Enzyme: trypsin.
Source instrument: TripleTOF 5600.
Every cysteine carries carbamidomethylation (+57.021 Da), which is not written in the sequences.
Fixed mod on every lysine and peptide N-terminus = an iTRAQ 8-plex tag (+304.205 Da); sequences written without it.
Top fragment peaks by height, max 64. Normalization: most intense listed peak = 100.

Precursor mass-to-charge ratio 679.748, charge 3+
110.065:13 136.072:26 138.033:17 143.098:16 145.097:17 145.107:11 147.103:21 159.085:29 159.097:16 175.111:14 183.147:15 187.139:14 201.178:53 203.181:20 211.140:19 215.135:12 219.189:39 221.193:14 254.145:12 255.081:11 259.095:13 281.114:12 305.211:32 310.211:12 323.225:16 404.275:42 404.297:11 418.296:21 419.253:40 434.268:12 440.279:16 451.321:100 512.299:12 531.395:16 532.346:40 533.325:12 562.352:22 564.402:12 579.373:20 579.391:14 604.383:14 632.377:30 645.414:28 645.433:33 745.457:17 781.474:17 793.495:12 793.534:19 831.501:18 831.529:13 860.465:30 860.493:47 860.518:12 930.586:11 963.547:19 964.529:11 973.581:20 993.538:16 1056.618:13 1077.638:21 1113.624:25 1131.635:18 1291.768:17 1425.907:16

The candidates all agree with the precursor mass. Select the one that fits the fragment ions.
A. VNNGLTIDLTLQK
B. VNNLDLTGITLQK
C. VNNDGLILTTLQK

B = VNNLDLTGITLQK.

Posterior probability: 99%
Peak annotations: 451.321 is y1, 404.275 is b1, 632.377 is b3, 860.465 is b5, 1113.624 is b8-H2O, 562.352 is y2-NH3, 973.581 is b6, 579.373 is y2, 1131.635 is b8, 745.457 is b4, 604.383 is a3, 1056.618 is b7-H2O, 793.495 is y4